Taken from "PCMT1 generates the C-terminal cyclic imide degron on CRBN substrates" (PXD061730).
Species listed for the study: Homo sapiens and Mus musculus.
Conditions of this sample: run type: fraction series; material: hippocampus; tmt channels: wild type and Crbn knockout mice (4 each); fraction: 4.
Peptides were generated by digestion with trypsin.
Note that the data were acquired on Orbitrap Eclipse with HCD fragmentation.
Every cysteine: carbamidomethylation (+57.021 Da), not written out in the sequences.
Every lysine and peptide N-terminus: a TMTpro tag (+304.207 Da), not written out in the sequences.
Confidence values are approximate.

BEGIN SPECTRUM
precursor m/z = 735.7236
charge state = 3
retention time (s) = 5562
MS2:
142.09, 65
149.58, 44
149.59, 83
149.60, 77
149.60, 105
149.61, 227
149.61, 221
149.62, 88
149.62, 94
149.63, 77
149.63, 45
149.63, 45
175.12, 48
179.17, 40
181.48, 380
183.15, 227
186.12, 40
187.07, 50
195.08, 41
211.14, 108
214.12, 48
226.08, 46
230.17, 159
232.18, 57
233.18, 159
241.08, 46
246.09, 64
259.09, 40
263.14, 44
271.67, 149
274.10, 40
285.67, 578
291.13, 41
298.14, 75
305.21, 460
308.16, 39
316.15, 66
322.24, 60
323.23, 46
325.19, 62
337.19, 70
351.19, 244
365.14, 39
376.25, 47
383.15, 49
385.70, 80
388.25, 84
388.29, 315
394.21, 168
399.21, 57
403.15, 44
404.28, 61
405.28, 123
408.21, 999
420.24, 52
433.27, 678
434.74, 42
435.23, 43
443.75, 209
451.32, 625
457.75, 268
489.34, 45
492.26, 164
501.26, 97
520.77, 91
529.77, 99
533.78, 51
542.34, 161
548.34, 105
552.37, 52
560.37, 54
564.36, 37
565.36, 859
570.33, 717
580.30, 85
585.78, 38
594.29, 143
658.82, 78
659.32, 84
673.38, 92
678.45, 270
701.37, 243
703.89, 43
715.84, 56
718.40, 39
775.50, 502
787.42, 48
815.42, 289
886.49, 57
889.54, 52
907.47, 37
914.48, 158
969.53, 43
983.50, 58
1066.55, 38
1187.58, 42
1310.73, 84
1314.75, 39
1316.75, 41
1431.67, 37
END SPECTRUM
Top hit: QHMNVSGEENPLNK 99%
Formula: C81[13C]14H155N23[15N]4O30S | Share of listed intensity explained: 68% | Backbone bonds with an ion: 13 of 13 | Source protein: Aminopeptidase B (Rnpep, Q8VCT3) | Protein's organism: Mus musculus | Precursor neutral mass: 2204.149 Da | Residues whose order the peaks leave open: none
Fragment assignments:
int(PL-CO): 183.15
int(NV-CO): 186.12
int(GE): 187.07
int(PL): 211.14
int(NV): 214.12
int(EE-H2O): 241.08
int(MN): 246.09
int(EE): 259.09
int(SGE): 274.10
b2^2+: 285.67
intact tag: 305.21
int(NPL): 325.19
b3^2+: 351.19
int(HMN): 383.15
y4^2+: 388.25
b4-H2O^2+: 399.21
int(SGEE): 403.15
a1: 405.28
b4^2+: 408.21
b1: 433.27
y1: 451.32
b5^2+: 457.75
b6-H2O^2+: 492.26
b6^2+: 501.26
b7-H2O^2+: 520.77
b7^2+: 529.77
a2: 542.34
y2-NH3: 548.34
y2: 565.36
b2: 570.33
b8-NH3^2+: 585.78
b8^2+: 594.29
b9^2+: 658.82
b9^2+ isotope: 659.32
a3: 673.38
y3: 678.45
b3: 701.37
b10^2+: 715.84
y4: 775.50
a4: 787.42
b4: 815.42
a5: 886.49
y5: 889.54
b5: 914.48
b6-H2O: 983.50
b8: 1187.58